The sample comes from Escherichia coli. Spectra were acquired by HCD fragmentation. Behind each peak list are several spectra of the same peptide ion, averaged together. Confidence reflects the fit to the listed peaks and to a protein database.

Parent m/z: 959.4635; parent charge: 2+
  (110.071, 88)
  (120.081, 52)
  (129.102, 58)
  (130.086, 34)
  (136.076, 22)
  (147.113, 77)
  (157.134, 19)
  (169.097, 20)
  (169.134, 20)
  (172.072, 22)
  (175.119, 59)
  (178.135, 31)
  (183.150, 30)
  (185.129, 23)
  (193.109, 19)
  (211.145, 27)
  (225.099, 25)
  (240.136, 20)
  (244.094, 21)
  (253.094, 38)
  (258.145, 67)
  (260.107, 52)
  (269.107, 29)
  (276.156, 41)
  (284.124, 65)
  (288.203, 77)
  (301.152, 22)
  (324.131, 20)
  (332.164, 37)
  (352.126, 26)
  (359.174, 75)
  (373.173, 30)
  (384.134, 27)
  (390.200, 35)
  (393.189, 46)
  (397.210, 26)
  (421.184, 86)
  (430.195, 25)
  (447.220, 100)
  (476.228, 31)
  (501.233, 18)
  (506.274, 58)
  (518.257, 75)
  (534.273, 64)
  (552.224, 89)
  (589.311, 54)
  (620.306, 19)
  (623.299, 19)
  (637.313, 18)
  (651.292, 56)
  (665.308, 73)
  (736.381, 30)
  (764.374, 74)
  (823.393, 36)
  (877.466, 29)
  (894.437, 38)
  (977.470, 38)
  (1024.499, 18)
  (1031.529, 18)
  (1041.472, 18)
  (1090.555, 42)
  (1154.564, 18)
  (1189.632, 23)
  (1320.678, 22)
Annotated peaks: 147.11 [y1]; 276.16 [y2]; 390.20 [y3]; 447.22 [y4]; 518.26 [y5]; 823.39 [y8]; 894.44 [y9]; 1041.47 [y10]; 1154.56 [y11]; 211.15 [b2]; 397.21 [b4]; 534.27 [b5]; 665.31 [b6]; 764.37 [b7]; 877.47 [b8]; 1024.50 [b9]; 129.10 [y1-H2O]; 130.09 [y1-NH3]; 258.15 [y2-H2O]; 373.17 [y3-NH3]; 430.20 [y4-NH3]; 501.23 [y5-NH3]; 977.47 [y10-CH4SO]; 1090.56 [y11-CH4SO]; 1189.63 [y12-CH4SO]; 1320.68 [y13-CH4SO]; 1031.53 [b10-CH4SO]; 183.15 [a2]; 506.27 [a5]; 637.31 [a6]; 736.38 [a7]; 169.10 [internal-PA]; 172.07 [internal-GN]; 225.10 [internal-DH-CO]; 244.09 [internal-NE]; 253.09 [internal-DH]; 269.11 [internal-HM]; 284.12 [internal-PAD]; 324.13 [internal-ADH]; 332.16 [internal-LM[Oxidation]A]; 384.13 [internal-DHM]; 421.18 [internal-PADH]; 552.22 [internal-PADHM]; 651.29 [internal-PADHMV]; 110.07 [H immonium]; 120.08 [F immonium]
Candidate peptides:
1) IPADHMVLM[Oxidation]AGFTAGNEK (prob. 99%)
Molecular formula: C83H132N22O26S2 | Monoisotopic mass: 1916.9125 Da | Protein: Bifunctional aspartokinase/homoserine dehydrogenase 1 (thrA, P00561) | Species: Escherichia coli